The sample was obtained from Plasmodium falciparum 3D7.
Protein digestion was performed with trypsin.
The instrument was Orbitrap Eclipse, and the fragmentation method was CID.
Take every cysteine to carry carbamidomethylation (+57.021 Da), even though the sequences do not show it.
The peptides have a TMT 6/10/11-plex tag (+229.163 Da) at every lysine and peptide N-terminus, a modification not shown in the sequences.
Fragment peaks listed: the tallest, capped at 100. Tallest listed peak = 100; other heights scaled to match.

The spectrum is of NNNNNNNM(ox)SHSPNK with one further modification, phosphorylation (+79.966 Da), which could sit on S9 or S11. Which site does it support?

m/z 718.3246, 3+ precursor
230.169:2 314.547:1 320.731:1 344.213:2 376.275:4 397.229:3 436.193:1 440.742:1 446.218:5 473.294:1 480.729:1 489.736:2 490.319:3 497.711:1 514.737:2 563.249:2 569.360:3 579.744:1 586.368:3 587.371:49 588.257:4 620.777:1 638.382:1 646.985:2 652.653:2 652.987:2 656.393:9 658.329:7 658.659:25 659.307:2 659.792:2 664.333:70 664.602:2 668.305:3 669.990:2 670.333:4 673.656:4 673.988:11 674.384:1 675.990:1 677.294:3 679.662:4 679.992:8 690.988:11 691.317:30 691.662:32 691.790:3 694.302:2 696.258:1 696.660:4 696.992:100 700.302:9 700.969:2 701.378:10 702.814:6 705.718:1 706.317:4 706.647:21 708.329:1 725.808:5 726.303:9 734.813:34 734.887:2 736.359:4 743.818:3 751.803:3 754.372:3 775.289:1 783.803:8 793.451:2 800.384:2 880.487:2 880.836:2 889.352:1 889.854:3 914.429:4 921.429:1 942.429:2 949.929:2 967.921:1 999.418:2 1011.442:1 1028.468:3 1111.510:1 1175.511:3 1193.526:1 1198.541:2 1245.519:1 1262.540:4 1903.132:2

A modification at S11 accounts for y5^2 at 446.218, b10^2 at 700.302 and b9 at 1262.540, whereas one at S9 does not. It sits on S11: NNNNNNNM(ox)SHS(ph)PNK.

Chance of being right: 0.99
Explained peaks:
tag ion: 230.169
b1: 344.213
y1: 376.275
y5-98^2: 397.229
y6-98^2: 440.742
y5^2: 446.218
y2-17: 473.294
y6-18^2: 480.729
y6^2: 489.736
y2: 490.319
y7^2: 563.249
y3-18: 569.360
y3: 587.371
y4-98: 656.393
y9^2: 677.294
b10-17^2: 691.790
prec-64^3: 696.992
b10^2: 700.302
y10-17^2: 725.808
y10-17^2 M+1: 726.303
b11-98^2: 734.813
y4-18: 736.359
y4: 754.372
b11-17^2: 775.289
b11^2: 783.803
y5-98: 793.451
b5: 800.384
y6-98: 880.487
b13-17^2: 880.836
b13^2: 889.352
b13^2 M+1: 889.854
b6: 914.429
b7-17: 1011.442
b7: 1028.468
b8-64: 1111.510
b8: 1175.511
b9-64: 1198.541
b9-17: 1245.519
b9: 1262.540